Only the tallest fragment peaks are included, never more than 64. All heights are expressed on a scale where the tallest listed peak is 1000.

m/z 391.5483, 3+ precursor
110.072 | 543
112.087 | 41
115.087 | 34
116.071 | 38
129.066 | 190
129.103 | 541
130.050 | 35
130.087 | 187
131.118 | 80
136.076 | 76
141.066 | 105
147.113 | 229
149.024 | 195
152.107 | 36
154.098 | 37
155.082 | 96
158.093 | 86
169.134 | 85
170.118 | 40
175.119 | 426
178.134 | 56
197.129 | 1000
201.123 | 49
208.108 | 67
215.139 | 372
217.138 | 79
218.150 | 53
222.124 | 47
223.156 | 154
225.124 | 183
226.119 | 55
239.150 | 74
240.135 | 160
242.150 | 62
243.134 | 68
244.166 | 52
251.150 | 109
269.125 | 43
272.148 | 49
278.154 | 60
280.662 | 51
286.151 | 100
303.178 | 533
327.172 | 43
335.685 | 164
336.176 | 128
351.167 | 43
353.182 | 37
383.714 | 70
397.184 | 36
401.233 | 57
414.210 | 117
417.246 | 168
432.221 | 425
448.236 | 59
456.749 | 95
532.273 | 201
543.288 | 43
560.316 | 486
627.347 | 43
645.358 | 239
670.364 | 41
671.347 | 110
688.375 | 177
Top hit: ELELQKEQR, confident, 99%
Mods: none; Calculated mass: 1171.6197 Da; Share of listed intensity explained: 40%; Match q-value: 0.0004; Measured neutral mass: 1171.623 Da; Residues the ladder does not order: E1-L2
Ion assignments: 175.119 [y1 +R], 303.178 [y2 +Q], 432.221 [y3 +E], 560.316 [y4 +K], 280.662 [y4^2], 688.375 [y5 +Q], 401.233 [y6^2 +L], 243.134 [b2 +EL], 158.093 [y1-NH3], 286.151 [y2-NH3], 414.210 [y3-H2O], 543.288 [y4-NH3], 272.148 [y4-NH3^2], 670.364 [y5-H2O], 671.347 [y5-NH3], 335.685 [y5-H2O^2], 336.176 [y5-NH3^2], 456.749 [y7-H2O^2], 225.124 [b2-H2O], 215.139 [a2], 112.087 [R-NH3 immonium]

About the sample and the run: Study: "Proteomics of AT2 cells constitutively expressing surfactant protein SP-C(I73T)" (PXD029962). The biological source of the sample is Mus musculus. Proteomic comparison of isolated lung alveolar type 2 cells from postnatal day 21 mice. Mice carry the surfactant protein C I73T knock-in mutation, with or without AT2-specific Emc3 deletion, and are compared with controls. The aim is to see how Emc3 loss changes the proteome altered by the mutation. Recorded for this sample: strain: C57BL/6J; material: isolated lung alveolar type 2 cells; genotype: wild type (WT/CreERT). The digestion used trypsin. Precursors were fragmented using HCD; instrument: Q Exactive HF.